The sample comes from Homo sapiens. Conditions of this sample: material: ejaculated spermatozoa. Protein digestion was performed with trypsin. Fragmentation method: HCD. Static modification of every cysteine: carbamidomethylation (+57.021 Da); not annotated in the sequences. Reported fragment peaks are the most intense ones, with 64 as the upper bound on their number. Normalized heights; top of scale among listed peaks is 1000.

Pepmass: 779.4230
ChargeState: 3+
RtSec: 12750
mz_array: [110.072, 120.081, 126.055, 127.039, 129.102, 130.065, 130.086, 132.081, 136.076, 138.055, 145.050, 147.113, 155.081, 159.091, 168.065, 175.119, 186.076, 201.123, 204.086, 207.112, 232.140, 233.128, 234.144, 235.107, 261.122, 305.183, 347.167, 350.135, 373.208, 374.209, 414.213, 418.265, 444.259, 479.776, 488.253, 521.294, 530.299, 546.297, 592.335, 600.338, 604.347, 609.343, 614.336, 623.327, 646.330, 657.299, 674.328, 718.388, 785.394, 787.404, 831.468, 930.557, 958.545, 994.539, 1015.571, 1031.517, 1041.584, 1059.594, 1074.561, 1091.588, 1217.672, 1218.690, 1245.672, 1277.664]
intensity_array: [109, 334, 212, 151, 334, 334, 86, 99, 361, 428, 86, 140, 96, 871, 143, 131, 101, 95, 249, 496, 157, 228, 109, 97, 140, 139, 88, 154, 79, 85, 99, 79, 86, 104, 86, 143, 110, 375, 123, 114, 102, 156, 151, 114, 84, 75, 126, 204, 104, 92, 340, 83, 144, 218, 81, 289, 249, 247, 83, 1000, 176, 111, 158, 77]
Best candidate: AKRPGIYTATWPYLNWIASK - near certain
Formula: C112H166N28O27
Calculated mass: 2335.2477 Da
Error: -0.2 ppm
Matched intensity: 60%
Cleavages seen: 12 of 19
Taxon: Homo sapiens
Neutral mass: 2335.247 Da
Fragment ions:
y1 147.113
y2 234.144
y3 305.183
y4 418.265
y5 604.347
y6 718.388
y7 831.468
y8 994.539
y9 1091.588
y9++ 546.297
y10 1277.664
b8++ 444.259
b9 958.545
b9++ 479.776
b10 1059.594
b10++ 530.299
b11 1245.672
y1-H2O 129.102
y1-NH3 130.086
y4-NH3++ 201.123
y9-NH3 1074.561
b10-H2O 1041.584
b10-H2O++ 521.294
b11-H2O++ 614.336
a9 930.557
a11 1217.672
int PG 155.081
int PY-CO 233.128
int PY 261.122
int PYL 374.209
int LNW 414.213
int PYLN 488.253
int PYLNW 674.328
imm(Y) 136.076
imm(W) 159.091